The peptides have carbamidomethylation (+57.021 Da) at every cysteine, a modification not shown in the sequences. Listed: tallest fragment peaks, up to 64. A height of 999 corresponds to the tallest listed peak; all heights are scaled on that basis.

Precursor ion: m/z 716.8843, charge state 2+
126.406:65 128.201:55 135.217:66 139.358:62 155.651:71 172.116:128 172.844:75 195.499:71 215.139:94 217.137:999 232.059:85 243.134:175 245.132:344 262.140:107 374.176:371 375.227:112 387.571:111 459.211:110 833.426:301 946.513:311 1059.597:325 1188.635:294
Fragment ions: y2+ 262.140, y3+ 375.227, y7+ 833.426, y8+ 946.513, y9+ 1059.597, y10+ 1188.635, b2+ 245.132, b3+ 374.176, a2+ 217.137, internal-IE-CO 215.139, internal-IE 243.134, internal-IESE 459.211
Hits:
1. MIELIESEIIDK (prob. 0.99)
Elemental formula: C63H109N13O22S
Theoretical neutral mass: 1431.7531 Da
Explained intensity: 82%
Backbone bonds with an ion: 6 of 11
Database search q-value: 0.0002
Precursor neutral mass: 1431.754 Da
Stretches of unproven order: M1-I2, E6-I9, D11-K12

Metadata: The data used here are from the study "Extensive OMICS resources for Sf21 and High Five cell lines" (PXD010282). The study's record names Spodoptera frugiperda and Trichoplusia ni. Experimental condition: strain: High Five; material: cells; extract: tryptic peptides, high pH reversed-phase prefractionated; method: MaxQuant Andromeda peak list, HCD FTMS. The proteins had been digested by trypsin. These are deconvoluted peaks, so an ion of higher charge, the precursor included, can appear at its 1+ m/z.